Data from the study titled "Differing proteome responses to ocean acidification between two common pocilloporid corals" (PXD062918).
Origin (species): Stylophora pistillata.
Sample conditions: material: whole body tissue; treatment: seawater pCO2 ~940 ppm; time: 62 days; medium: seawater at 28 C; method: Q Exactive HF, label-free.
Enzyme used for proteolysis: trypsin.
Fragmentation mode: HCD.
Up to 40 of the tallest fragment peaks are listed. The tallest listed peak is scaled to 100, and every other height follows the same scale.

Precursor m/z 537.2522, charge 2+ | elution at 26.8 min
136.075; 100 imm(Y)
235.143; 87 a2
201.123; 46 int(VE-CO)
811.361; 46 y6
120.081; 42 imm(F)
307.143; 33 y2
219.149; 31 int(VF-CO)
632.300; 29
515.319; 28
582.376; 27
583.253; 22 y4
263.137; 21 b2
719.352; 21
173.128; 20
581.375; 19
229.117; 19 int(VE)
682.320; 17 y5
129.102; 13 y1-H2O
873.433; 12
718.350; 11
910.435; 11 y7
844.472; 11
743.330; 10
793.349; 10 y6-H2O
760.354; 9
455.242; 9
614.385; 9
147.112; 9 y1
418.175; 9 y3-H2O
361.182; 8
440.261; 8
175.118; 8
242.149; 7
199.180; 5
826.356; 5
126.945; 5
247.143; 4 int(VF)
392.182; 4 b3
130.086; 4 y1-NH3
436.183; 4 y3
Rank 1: YVEVFEC[+57.0215]K, probability 99%
Modifications: carbamidomethylation on C7
Theoretical neutral mass: 1072.4899 Da
Precursor mass error: -0.1 ppm
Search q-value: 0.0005
Observed mass: 1072.490 Da